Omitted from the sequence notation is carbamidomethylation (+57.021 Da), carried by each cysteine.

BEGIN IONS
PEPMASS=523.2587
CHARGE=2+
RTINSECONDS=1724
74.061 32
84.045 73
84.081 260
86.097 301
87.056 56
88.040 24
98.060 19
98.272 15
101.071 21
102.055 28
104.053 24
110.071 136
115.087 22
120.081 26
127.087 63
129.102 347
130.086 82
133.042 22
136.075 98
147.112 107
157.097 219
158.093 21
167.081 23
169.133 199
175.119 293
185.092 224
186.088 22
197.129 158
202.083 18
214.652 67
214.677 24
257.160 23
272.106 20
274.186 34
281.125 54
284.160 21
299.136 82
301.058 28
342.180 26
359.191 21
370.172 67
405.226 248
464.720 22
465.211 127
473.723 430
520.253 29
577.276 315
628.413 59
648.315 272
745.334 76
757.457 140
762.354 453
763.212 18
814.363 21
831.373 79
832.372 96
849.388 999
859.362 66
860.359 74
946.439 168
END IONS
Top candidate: VPSNAGDMVR (high)
Modified residues: none
Calculated monoisotopic mass: 1044.5022 Da
Mass error: +0.6 ppm
Matched intensity: 67%
Protein: Septin (DPMN_159526, A0A9D4IMX2)
Residues the ladder does not order: none
Explained peaks:
| m/z | ion |
|---|---|
| 849.388 | y8 |
| 762.354 | y7 |
| 473.723 | y9^2+ |
| 577.276 | y5 |
| 175.119 | y1 |
| 648.315 | y6 |
| 405.226 | y3 |
| 185.092 | int. PS |
| 157.097 | int. PS-CO |
| 169.133 | a2 |
| 946.439 | y9 |
| 197.129 | b2 |
| 465.211 | y9-NH3^2+ |
| 299.136 | int. PSN |
| 831.373 | y8-H2O |
| 745.334 | y7-NH3 |
| 370.172 | int. PSNA |
| 87.056 | imm(N) |
| 281.125 | int. PSN-H2O |
| 274.186 | y2 |
| 520.253 | y4 |
| 104.053 | imm(M) |
| 88.040 | imm(D) |
| 257.160 | y2-NH3 |
| 167.081 | int. PS-H2O |
| 186.088 | int. NA |
| 464.720 | y9-H2O^2+ |
| 284.160 | b3 |
| 158.093 | y1-NH3 |
| 202.083 | int. SN |

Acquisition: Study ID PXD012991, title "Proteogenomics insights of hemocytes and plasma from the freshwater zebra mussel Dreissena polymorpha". The analysed material came from Dreissena polymorpha. Peptides were produced with trypsin as the protease. The instrument used was Q Exactive.